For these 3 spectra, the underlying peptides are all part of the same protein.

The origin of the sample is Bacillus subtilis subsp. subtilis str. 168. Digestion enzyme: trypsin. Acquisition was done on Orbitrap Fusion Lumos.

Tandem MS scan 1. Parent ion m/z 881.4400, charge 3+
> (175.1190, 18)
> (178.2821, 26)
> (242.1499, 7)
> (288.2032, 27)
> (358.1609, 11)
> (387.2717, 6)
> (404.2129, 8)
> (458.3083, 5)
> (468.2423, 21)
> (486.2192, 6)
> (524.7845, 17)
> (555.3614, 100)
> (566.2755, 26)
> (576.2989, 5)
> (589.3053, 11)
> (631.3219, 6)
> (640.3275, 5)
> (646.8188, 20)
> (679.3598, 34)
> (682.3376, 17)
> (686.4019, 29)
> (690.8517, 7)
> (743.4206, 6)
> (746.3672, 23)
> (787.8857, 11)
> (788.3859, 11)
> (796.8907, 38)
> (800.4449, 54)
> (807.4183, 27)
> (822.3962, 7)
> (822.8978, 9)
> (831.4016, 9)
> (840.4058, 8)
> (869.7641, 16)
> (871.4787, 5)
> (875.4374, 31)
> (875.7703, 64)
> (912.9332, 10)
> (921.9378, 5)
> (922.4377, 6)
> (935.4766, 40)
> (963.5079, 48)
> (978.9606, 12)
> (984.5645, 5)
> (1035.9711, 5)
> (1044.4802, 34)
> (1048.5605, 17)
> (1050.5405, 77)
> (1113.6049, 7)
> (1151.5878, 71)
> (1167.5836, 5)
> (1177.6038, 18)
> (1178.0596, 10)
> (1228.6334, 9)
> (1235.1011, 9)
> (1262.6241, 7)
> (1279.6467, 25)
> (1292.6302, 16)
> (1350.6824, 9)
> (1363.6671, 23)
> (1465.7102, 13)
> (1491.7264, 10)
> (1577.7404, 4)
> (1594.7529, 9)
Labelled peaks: 175.1190 is y(1) | 242.1499 is int(LQ) | 288.2032 is y(2) | 358.1609 is int(LED) | 387.2717 is y(3) | 404.2129 is b(6)++ | 458.3083 is y(4) | 468.2423 is b(7)++ | 486.2192 is int(QLED) | 524.7845 is b(8)++ | 555.3614 is y(5) | 566.2755 is b(4) | 576.2989 is y(10)++ | 589.3053 is b(9)++ | 631.3219 is y(11)-H2O++ | 640.3275 is y(11)++ | 646.8188 is b(10)++ | 679.3598 is b(5) | 682.3376 is b(11)++ | 686.4019 is y(6) | 743.4206 is b(6)-CH4SO | 746.3672 is b(12)++ | 787.8857 is b(13)-H2O++ | 788.3859 is b(13)-H2O++ isotope | 796.8907 is b(13)++ | 800.4449 is y(7) | 807.4183 is b(6) | 831.4016 is b(14)-H2O++ | 840.4058 is b(14)++ | 871.4787 is b(7)-CH4SO | 875.4374 is p-H2O+++ | 875.7703 is p-NH3+++ | 912.9332 is b(15)-H2O++ | 921.9378 is b(15)++ | 922.4377 is b(15)++ isotope | 935.4766 is b(7) | 963.5079 is y(8) | 978.9606 is b(16)++ | 984.5645 is b(8)-CH4SO | 1035.9711 is b(17)-NH3++ | 1044.4802 is b(17)++ | 1048.5605 is b(8) | 1050.5405 is y(9) | 1113.6049 is b(9)-CH4SO | 1151.5878 is y(10) | 1177.6038 is b(9) | 1178.0596 is b(20)++ | 1228.6334 is b(10)-CH4SO | 1235.1011 is y(21)-NH3++ | 1262.6241 is y(11)-NH3 | 1279.6467 is y(11) | 1292.6302 is b(10) | 1350.6824 is y(12) | 1363.6671 is b(11) | 1465.7102 is y(13) | 1491.7264 is b(12) | 1577.7404 is y(14)-NH3 | 1594.7529 is y(14)
Sequence: RM[+15.9949]YVLQQLEDAQTSYNMPAVLR
ID confidence: high, 99%

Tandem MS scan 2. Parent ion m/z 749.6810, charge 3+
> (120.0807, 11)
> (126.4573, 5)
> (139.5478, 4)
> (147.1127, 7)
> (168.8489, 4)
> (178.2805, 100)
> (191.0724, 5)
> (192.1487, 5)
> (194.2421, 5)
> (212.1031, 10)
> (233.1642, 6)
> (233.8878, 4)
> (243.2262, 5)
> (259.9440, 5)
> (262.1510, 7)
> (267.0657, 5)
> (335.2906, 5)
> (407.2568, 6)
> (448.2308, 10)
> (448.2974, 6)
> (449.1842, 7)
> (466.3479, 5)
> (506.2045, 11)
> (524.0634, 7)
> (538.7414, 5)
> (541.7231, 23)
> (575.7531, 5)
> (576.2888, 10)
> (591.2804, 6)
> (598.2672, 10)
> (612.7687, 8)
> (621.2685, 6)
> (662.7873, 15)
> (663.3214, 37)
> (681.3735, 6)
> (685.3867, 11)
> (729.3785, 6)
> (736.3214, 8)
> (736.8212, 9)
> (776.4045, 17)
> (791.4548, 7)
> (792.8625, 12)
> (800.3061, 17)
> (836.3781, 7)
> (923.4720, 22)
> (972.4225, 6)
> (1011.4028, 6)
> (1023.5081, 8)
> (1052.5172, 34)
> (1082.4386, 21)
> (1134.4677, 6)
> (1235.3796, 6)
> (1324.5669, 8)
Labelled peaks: 120.0807 is imm. F | 212.1031 is int(PN) | 262.1510 is y(2) | 448.2308 is y(3) | 449.1842 is b(8)++ | 506.2045 is b(9)++ | 541.7231 is b(10)++ | 576.2888 is y(4) | 598.2672 is b(11)++ | 662.7873 is b(12)++ | 663.3214 is y(5) | 736.3214 is b(13)++ | 736.8212 is b(13)++ isotope | 776.4045 is y(6) | 792.8625 is b(14)++ | 800.3061 is b(7) | 836.3781 is b(15)++ | 923.4720 is y(7) | 1011.4028 is b(9) | 1052.5172 is y(8) | 1082.4386 is b(10) | 1324.5669 is b(12)
Sequence: HTDTTEDPNAIEFISQWSR
ID confidence: high, 99%

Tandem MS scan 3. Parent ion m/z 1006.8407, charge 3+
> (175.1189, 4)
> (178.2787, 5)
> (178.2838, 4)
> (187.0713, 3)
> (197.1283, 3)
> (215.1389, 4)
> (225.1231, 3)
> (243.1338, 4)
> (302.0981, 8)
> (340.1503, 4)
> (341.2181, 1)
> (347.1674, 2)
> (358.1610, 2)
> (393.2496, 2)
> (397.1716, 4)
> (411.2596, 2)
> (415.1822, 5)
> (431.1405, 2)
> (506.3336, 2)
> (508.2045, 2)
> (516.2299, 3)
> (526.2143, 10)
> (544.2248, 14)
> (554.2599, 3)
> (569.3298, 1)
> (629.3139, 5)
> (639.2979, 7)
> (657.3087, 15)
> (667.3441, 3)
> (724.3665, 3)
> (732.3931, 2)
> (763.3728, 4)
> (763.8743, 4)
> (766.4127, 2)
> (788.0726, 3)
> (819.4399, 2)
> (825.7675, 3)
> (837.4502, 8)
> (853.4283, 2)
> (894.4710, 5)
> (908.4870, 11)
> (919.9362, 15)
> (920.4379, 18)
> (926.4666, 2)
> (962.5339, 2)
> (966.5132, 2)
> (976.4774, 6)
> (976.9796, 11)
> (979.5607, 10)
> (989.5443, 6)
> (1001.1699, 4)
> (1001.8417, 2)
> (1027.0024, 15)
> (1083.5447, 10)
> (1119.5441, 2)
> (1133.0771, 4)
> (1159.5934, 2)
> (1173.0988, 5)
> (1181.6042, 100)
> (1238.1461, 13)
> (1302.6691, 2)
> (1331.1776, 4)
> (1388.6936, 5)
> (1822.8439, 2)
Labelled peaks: 175.1189 is y(1) | 187.0713 is int(GE) | 197.1283 is int(PV) | 215.1389 is a(2) | 225.1231 is b(2)-H2O | 243.1338 is b(2) | 302.0981 is int(DGE) | 340.1503 is b(3)-H2O | 347.1674 is y(3) | 358.1610 is b(3) | 397.1716 is b(4)-H2O | 411.2596 is int(PVLT) | 415.1822 is b(4) | 516.2299 is a(5) | 526.2143 is b(5)-H2O | 544.2248 is b(5) | 629.3139 is y(11)-H2O++ | 639.2979 is b(6)-H2O | 657.3087 is b(6) | 763.3728 is y(13)++ | 763.8743 is y(13)++ isotope | 853.4283 is b(8) | 919.9362 is y(16)++ | 920.4379 is y(16)++ isotope | 966.5132 is b(9) | 976.4774 is y(17)++ | 976.9796 is y(17)++ isotope | 1001.1699 is p-NH3+++ | 1027.0024 is y(18)++ | 1083.5447 is y(19)++ | 1119.5441 is y(10) | 1133.0771 is y(20)++ | 1173.0988 is y(21)-NH3++ | 1181.6042 is y(21)++ | 1238.1461 is y(22)++ | 1302.6691 is y(23)++ | 1331.1776 is y(24)++ | 1388.6936 is y(25)++
Sequence: ELDGELPVLTLPTDYSRPAVQTFEGDR
ID confidence: high, 99%

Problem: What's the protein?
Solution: Surfactin synthase subunit 1 (srfAA, P27206).